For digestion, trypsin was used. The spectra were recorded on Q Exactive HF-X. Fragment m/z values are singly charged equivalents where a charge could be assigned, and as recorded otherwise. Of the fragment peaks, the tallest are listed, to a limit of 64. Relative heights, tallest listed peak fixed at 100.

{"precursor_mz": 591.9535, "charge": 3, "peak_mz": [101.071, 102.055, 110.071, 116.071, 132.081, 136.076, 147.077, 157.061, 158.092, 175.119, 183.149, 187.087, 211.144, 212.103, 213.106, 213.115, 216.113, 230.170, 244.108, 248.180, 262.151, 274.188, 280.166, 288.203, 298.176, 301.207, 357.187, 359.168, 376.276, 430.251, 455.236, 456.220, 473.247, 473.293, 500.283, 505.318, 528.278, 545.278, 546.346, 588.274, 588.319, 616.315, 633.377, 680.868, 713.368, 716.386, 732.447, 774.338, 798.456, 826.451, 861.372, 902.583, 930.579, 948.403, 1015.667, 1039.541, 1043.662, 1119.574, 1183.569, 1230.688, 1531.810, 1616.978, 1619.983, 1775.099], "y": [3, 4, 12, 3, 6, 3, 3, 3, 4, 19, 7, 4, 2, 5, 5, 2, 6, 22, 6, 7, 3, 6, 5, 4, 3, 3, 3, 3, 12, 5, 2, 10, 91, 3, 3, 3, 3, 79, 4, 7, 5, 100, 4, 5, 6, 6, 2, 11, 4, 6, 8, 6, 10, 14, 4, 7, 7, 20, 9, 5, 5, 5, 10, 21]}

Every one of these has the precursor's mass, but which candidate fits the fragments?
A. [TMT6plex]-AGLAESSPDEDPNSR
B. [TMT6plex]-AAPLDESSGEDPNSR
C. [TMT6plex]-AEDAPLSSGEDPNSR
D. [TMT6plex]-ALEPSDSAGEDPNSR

Candidate C. Matched b and y ions by option: 6 for A, 10 for B, 13 for C and 7 for D.

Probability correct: 0.99
Peak identities: 102.055 (imm. E); 158.092 (y(1)-NH3); 175.119 (y(1)); 183.149 (int(PL-CO)); 211.144 (int(PL)); 212.103 (int(PN)); 230.170 (cleaved tag); 262.151 (y(2)); 280.166 (int(PLS-H2O)); 298.176 (int(PLS)); 301.207 (b(1)); 430.251 (b(2)); 455.236 (y(4)-H2O); 456.220 (y(4)-NH3); 473.247 (y(4)); 545.278 (b(3)); 588.274 (y(5)); 588.319 (a(4)); 616.315 (b(4)); 713.368 (b(5)); 774.338 (y(7)); 798.456 (a(6)); 826.451 (b(6)); 861.372 (y(8)); 948.403 (y(9))